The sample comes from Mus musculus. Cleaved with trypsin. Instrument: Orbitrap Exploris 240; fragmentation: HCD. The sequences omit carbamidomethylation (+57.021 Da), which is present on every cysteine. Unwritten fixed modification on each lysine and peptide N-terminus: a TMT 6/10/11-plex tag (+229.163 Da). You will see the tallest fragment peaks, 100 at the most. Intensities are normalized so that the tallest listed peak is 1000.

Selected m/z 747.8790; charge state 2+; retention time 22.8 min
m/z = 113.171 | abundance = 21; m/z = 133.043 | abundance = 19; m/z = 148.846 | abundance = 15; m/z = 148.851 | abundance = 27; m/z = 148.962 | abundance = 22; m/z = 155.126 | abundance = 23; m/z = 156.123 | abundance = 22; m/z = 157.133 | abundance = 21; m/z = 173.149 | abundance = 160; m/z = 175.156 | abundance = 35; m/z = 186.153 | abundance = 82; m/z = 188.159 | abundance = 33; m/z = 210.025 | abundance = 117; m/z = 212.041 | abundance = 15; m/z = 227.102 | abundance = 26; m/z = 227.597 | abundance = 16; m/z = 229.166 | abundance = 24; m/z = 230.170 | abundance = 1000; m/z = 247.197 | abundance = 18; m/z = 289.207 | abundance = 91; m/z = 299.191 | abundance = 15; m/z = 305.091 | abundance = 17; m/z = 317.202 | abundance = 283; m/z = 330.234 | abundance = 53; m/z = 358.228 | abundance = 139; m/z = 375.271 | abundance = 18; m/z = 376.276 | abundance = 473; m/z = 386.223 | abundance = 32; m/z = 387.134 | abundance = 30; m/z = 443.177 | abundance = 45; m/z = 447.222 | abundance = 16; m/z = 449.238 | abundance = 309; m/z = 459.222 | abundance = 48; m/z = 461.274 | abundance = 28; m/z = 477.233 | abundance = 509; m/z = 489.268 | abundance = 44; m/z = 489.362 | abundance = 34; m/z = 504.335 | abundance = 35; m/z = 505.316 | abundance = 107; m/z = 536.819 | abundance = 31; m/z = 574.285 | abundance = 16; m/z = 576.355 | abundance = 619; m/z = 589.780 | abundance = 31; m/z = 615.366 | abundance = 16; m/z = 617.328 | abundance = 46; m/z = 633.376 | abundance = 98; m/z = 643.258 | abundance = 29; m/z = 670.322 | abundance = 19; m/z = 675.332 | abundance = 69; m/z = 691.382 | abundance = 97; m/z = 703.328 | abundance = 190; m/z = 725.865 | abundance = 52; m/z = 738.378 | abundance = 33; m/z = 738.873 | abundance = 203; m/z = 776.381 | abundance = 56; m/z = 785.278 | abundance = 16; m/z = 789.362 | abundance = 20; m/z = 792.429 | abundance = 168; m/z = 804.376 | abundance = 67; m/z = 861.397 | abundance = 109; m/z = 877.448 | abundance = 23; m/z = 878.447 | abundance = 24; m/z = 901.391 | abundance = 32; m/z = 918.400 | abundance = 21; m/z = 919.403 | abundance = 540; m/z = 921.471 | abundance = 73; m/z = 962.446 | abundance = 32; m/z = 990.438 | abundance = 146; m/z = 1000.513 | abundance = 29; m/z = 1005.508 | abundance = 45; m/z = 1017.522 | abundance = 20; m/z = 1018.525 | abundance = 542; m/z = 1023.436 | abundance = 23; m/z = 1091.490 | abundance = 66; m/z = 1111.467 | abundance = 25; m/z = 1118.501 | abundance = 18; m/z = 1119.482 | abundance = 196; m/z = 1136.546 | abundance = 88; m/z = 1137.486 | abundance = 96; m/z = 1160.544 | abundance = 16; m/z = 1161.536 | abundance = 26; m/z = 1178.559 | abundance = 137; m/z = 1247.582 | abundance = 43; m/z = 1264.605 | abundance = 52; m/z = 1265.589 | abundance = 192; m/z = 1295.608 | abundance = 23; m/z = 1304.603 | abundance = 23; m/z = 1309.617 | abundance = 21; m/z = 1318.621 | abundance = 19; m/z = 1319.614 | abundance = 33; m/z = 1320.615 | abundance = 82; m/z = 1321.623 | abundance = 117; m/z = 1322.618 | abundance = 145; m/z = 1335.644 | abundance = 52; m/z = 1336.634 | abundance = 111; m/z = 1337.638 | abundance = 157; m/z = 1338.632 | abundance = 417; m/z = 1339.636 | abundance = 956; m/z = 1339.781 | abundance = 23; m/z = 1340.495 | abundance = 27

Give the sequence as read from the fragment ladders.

The 2+ precursor ion, m/z 747.8790, has neutral mass 1493.743 Da.

Start at 19.018 (water plus a proton) and follow the y series from the C-terminus:
y1 376.276: +357.258 = K(+229.16)
y2 505.316: +129.040 = E
y3 576.355: +71.039 = A
y4 691.382: +115.027 = D
y5 792.429: +101.047 = T
y6 921.471: +129.042 = E
y7 1018.525: +97.054 = P
y8 1178.559: +160.034 = C(+57.02)
Delta (MH+ - last y): 316.19 = S with the terminal +229.16

b series from the N-terminal end, starting value H+ (1.007):
b1 317.202: +316.195 = S with the terminal +229.16
b2 477.233: +160.031 = C(+57.02)
b3 574.285: +97.052 = P
b4 703.328: +129.043 = E
b5 804.376: +101.048 = T
b6 919.403: +115.027 = D
b7 990.438: +71.035 = A
b8 1119.482: +129.044 = E
From the last b ion to the whole peptide (MH+, less water): 357.26 = K(+229.16)

Peptide match SCPETDAEK; calc. mass 1493.744 Da.

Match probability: 0.99
Fragment assignments: imm C(cam) = 133.043 | internal PE = 227.102 | tag ion = 230.170 | a1 = 289.207 | b1 = 317.202 | y1 = 376.276 | internal CPE = 387.134 | internal PETD = 443.177 | a2 = 449.238 | b2-H2O = 459.222 | b2 = 477.233 | y2 = 505.316 | b3 = 574.285 | y3 = 576.355 | y8 2+ = 589.780 | internal PETDAE = 643.258 | a4 = 675.332 | y4 = 691.382 | b4 = 703.328 | p-H2O 2+ = 738.873 | a5 = 776.381 | y5 = 792.429 | b5 = 804.376 | b6-H2O = 901.391 | b6 = 919.403 | y6 = 921.471 | a7 = 962.446 | b7 = 990.438 | y7-H2O = 1000.513 | y7 = 1018.525 | a8 = 1091.490 | b8 = 1119.482 | y8-H2O = 1160.544 | y8-NH3 = 1161.536 | y8 = 1178.559